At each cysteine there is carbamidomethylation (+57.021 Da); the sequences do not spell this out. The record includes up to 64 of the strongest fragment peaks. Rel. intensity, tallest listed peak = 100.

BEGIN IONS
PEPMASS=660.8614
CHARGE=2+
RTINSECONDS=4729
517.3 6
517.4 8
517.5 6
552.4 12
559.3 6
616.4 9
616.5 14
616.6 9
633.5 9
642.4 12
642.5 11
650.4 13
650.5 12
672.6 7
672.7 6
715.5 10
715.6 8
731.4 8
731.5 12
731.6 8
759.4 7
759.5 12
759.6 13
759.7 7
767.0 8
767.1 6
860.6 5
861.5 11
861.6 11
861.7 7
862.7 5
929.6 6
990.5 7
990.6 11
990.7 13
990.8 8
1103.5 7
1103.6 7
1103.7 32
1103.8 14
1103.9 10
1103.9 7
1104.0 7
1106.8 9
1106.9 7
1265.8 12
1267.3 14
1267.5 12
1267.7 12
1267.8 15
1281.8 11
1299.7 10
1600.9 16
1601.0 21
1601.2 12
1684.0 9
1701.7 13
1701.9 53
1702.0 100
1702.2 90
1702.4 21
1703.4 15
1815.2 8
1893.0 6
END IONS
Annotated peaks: y4 517.4 | y5 +V 616.5 | y6 +V 715.5 | y9 +DEF 1106.8
ID: TIDEFVVQTIR
Match confidence: likely, 80%
Observed mass: 1319.708 Da

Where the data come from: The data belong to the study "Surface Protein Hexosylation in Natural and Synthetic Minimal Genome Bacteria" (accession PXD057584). The study's record names Mycoplasmoides genitalium G37 and Mycoplasma mycoides subsp. capri str. GM12. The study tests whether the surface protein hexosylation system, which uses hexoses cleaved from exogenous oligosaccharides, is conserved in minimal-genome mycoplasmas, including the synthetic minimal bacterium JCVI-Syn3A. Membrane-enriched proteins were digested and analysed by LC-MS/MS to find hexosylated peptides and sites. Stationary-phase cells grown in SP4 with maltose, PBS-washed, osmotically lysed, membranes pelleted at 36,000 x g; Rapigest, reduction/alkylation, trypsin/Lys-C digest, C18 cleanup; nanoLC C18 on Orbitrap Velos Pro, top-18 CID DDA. The digesting enzyme was trypsin. Acquired on LTQ Orbitrap Velos Pro. Fragments were measured at unit resolution, so match them within 0.5 m/z.